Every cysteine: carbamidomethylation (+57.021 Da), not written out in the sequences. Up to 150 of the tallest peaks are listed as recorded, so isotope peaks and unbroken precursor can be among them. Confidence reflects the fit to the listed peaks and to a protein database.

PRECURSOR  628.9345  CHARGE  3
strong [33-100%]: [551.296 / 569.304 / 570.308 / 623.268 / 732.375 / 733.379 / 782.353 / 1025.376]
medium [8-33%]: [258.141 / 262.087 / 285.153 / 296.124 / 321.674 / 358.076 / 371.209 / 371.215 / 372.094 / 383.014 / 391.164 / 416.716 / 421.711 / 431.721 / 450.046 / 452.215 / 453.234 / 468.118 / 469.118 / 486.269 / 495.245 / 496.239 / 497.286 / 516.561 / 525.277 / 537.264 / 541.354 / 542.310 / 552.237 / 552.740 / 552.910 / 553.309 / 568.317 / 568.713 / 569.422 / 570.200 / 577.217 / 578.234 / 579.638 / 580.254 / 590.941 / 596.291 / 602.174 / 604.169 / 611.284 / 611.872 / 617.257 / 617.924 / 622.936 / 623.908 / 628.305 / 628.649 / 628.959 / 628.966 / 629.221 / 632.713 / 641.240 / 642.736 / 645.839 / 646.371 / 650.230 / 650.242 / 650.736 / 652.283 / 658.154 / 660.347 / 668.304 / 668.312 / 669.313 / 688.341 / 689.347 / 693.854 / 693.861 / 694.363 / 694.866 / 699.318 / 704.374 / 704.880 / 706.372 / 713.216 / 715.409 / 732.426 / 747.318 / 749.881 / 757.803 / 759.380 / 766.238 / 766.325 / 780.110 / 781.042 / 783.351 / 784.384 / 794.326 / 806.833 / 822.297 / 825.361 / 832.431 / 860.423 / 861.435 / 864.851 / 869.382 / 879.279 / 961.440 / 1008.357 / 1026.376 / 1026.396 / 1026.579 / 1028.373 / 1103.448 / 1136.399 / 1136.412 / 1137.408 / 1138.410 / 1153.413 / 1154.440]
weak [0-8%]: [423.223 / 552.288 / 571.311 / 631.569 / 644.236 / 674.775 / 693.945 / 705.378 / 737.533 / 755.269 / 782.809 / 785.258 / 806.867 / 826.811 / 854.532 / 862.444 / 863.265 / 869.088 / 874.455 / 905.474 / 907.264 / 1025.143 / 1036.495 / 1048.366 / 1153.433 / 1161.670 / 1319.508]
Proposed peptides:
1. DRVPTYQY(ph)NMNFEK - good
Modified residues: phosphorylation on Y8 | Mass error: -5.1 ppm | Matched intensity: 39% | Backbone bonds with an ion: 8 of 13 | Source protein: Caspase-7 (CASP7, P55210) | Residues: 53-66 | Taxon: Homo sapiens | Precursor neutral mass: 1883.782 Da | Residues whose order the peaks leave open: D1-V3, P4-T5, F12-K14
Peaks accounted for:
ion	m/z
y3	423.223
y4	537.264
y5	668.304
y6	782.353
y7	1025.376
y8	1153.433
y8 2+	577.217
y11 2+	757.803
b3	371.209
b5	569.304
b5 2+	285.153
b6	732.375
b7	860.423
b8	1103.448
b8 2+	552.237
b10 2+	674.775
y2-H2O	258.141
y7-NH3	1008.357
y8-NH3	1136.412
y8-NH3 2+	568.713
y9-NH3 2+	650.242
b5-H2O	551.296
b7-H2O 2+	421.711
a6	704.374
a7	832.431
prec-H2O 3+	622.936
prec-NH3 3+	623.268
b8 2+ M+1	552.740
b5 M+1	570.308
b5 M+2	571.311
a6 M+1	705.378
b6 M+1	733.379
y6 M+1	783.351
y7 M+1	1026.376
y8-NH3 M+1	1137.408
y8-NH3 M+2	1138.410
y8 M+1	1154.440

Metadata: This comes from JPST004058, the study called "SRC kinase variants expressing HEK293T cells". The material is from Homo sapiens. The sample: strain: HEK293T; material: cell lysate; extract: TiO2 phosphopeptide enrichment. Enzyme used for proteolysis: trypsin.